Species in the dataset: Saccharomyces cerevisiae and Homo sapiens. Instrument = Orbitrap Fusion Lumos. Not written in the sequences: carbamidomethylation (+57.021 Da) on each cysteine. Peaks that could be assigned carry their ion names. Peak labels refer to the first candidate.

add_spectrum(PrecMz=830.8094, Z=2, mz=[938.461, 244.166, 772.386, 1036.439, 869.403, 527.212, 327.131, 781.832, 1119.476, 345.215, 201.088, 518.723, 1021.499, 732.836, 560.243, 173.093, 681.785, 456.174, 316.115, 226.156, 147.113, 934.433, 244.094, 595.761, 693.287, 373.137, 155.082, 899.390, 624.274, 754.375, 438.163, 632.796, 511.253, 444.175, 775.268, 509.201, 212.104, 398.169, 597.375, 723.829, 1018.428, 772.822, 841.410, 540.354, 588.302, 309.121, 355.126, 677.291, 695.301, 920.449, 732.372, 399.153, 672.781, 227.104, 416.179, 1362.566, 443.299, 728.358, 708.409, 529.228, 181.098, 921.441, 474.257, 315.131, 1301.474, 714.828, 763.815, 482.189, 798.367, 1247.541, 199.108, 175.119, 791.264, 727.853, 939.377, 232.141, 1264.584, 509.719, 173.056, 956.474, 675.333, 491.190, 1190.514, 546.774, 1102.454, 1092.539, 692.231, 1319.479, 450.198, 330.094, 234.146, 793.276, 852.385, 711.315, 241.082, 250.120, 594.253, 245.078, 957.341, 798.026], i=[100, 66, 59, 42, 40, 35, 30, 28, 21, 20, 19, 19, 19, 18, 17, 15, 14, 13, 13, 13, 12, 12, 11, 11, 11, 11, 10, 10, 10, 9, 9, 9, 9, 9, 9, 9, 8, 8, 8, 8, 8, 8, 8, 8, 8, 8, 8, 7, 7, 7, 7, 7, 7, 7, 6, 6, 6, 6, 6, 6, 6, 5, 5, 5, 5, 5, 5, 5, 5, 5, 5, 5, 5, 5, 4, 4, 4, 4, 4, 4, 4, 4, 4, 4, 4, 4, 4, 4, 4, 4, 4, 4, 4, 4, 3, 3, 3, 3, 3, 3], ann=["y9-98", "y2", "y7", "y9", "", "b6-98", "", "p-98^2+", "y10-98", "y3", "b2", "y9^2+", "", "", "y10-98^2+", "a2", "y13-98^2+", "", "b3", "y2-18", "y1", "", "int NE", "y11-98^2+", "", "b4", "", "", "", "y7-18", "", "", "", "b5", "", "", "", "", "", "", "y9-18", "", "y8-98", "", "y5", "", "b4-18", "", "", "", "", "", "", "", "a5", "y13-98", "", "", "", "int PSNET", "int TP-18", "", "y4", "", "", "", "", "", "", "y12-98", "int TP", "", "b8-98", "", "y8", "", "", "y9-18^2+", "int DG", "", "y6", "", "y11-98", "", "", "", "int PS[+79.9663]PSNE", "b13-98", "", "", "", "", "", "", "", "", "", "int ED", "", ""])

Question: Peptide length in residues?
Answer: Residue count: 15.

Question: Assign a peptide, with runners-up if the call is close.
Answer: AEDGAT[+79.9663]PS[+79.9663]PSNETPK
How sure: near certain

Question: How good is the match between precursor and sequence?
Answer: Calculation gives m/z 830.8106, hence an error of -1.4 ppm.

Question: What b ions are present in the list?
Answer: b2, b3, b4 and b5.

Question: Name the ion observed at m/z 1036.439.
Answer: m/z 1036.439 is y9: the last 9 residues (PSPSNETPK), charge 1+.